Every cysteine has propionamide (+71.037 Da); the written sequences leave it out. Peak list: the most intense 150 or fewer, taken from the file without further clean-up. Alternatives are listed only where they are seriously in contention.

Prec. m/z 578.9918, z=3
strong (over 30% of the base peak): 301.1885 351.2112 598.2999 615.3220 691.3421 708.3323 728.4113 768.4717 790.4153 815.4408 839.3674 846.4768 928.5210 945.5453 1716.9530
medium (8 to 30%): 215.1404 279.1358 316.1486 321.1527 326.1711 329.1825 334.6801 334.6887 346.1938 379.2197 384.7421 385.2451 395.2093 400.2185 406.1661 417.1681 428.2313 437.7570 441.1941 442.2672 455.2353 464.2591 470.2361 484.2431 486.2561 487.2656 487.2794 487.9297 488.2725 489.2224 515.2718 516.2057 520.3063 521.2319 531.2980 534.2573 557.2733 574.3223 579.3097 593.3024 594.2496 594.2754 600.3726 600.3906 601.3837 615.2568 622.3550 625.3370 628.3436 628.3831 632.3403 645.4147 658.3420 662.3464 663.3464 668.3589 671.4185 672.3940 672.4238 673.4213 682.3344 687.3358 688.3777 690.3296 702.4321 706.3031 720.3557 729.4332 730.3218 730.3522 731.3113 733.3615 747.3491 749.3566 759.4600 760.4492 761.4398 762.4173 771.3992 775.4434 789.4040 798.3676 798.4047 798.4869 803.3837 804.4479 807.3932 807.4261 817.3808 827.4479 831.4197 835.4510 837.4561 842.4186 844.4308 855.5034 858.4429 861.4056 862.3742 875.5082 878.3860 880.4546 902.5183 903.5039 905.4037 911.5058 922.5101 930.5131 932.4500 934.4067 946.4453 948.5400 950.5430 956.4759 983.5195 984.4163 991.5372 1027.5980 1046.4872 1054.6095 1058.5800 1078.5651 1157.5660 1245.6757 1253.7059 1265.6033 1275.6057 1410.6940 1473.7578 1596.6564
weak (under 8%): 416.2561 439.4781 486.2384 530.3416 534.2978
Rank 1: QGPAKPEVLSIQWPGK
Confidence in the match: 0.99
Close rivals: none in contention
Elemental formula: C80H127N21O22
Bond coverage: 9 of 15
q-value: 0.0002
Protein: N-terminal EF-hand calcium-binding protein 1 (NECAB1, Q8N987)
Position in protein: 166-181
Fragment matches: 815.4408 [y(7)], 790.4153 [b(8)-17], 301.1885 [y(3)], 691.3421 [b(7)-17], 728.4113 [y(6)], 598.2999 [y(5)-17], 615.3220 [y(5)], 928.5210 [y(8)], 329.1825 [int. SIQ], 487.2656 [y(4)], 807.4261 [b(8)], 902.5183 [b(9)-18], 1027.5980 [y(9)], 775.4434 [y(14)(2+)], 395.2093 [b(8)-18(2+)], 622.3550 [int. PAKPEV], 442.2672 [int. LSIQ], 326.1711 [int. PEV], 464.2591 [b(5)-18], 470.2361 [y(4)-17], 428.2313 [int. IQW], 903.5039 [b(9)-17], 798.4047 [y(7)-17], 1253.7059 [y(11)], 911.5058 [y(8)-17]

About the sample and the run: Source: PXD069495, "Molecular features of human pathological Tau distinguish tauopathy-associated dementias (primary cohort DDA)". organism=Homo sapiens. Experimental condition: material: cerebral cortex; clinical group: chronic traumatic encephalopathy; extract: sarkosyl-insoluble fraction. The proteins were cleaved with trypsin. The instrument was timsTOF Pro.